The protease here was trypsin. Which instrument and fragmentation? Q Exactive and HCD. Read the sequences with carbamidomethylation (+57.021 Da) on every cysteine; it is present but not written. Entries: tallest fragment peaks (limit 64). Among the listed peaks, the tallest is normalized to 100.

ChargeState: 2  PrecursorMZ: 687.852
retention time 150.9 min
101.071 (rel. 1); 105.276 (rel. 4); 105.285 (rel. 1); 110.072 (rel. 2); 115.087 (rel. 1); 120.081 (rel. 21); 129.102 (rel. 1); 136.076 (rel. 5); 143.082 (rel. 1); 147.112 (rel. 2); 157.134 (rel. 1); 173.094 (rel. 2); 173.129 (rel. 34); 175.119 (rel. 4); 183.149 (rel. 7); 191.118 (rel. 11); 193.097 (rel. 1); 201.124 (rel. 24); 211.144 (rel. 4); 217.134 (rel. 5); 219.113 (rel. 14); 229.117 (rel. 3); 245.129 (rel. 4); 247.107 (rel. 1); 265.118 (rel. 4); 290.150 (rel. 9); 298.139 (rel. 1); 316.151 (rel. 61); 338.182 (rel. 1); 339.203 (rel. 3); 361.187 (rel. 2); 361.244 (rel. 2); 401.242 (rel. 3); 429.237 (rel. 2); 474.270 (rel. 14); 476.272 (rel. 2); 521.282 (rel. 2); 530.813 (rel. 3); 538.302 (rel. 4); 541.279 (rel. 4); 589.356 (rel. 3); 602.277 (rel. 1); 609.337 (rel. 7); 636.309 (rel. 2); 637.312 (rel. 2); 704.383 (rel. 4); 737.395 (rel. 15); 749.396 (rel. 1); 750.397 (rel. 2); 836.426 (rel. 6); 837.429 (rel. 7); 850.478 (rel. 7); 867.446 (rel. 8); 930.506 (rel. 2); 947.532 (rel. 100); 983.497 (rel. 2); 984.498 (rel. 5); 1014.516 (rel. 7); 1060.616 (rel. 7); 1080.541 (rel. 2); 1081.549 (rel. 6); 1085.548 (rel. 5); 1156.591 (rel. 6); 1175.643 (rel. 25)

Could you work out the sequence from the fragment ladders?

With m/z 687.852 and charge 2+, the precursor has a neutral mass of 1373.689 Da.

y ions: C-terminus first, starting mass water plus a proton (19.018):
y1 147.112: +128.094 = K
y3 361.244: +214.132 = a gap that may be L/I + T (this step gives no order)
y4 476.272: +115.028 = D
y5 589.356: +113.084 = L/I
y6 704.383: +115.027 = D
y7 867.446: +163.063 = Y
y8 1014.516: +147.070 = F
y9 1085.548: +71.032 = A
y10 1156.591: +71.043 = A
Taking the last y ion from MH+ leaves 218.11 = a gap that may be A + F (this step gives no order)

With a proton (1.007) as the starting point, the b ladder from the N-terminus reads:
b2 219.113: +218.106 = a gap that may be A + F (this step gives no order)
b3 290.150: +71.037 = A
b4 361.187: +71.037 = A

That gives [218.106 Da]AAFYDLD[214.132 Da]K; these steps do not settle the rest. Leu and Ile weigh the same, so both are written L.

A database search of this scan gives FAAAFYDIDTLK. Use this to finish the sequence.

218.106 Da is FA, whose residues add up to 218.106.
214.132 Da is TL, whose residues add up to 214.132.
Peptide mass: 1373.687 Da (calculated).

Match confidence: 0.99
Interpreted peaks:
| m/z | ion |
|---|---|
| 120.081 | imm(F) |
| 219.113 | b2 |
| 191.118 | a2 |
| 290.150 | b3 |
| 867.446 | y7 |
| 1014.516 | y8 |
| 1156.591 | y10 |
| 136.076 | imm(Y) |
| 1085.548 | y9 |
| 704.383 | y6 |
| 589.356 | y5 |
| 361.244 | y3 |
| 476.272 | y4 |
| 361.187 | b4 |
| 147.112 | y1 |
| 129.102 | y1-H2O |
Further peaks fit a co-eluting peptide: SIDLPIQASLYR (2+, m/z 688.38): y1 175.119, b2 201.124, b3 316.151, y2 338.182, b4 429.237, y4 538.302, y5 609.337, y6 737.395, y7 850.478, y8 947.532, y9 1060.616, y10 1175.643